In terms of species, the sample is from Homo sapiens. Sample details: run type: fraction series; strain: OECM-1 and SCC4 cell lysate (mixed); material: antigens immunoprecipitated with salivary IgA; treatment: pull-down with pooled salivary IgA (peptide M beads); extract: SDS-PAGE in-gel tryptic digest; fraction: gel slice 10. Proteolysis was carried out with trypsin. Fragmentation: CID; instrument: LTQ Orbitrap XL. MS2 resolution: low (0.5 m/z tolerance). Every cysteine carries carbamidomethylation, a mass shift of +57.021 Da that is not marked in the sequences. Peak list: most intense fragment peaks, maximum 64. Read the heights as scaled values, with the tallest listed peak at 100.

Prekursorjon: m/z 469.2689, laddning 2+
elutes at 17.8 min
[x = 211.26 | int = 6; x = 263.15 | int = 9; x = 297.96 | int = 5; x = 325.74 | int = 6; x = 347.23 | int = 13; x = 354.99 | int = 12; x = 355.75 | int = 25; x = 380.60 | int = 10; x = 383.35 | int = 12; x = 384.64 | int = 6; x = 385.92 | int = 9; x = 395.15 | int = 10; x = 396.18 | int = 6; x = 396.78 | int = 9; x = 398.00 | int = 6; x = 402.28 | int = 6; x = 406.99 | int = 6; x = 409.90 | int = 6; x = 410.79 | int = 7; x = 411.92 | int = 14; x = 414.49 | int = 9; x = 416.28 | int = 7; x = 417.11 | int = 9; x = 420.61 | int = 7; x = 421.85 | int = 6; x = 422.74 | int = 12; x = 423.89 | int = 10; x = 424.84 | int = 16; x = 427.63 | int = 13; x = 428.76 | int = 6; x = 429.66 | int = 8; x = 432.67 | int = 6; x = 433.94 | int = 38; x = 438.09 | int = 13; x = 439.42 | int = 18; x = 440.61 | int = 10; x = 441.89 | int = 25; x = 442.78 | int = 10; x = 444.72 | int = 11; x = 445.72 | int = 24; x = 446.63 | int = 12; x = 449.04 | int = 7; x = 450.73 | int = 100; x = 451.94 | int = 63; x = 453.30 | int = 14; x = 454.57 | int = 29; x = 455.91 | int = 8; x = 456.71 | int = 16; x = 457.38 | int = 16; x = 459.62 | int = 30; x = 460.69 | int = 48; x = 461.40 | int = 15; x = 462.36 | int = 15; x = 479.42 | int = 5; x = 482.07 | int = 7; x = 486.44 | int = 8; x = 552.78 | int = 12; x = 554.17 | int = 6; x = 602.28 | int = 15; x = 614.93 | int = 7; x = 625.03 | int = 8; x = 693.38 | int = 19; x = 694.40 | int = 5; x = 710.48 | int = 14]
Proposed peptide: RLQDLHR
Assignment confidence: 35%
Fragment ions: 460.69 [prec-18(2+)]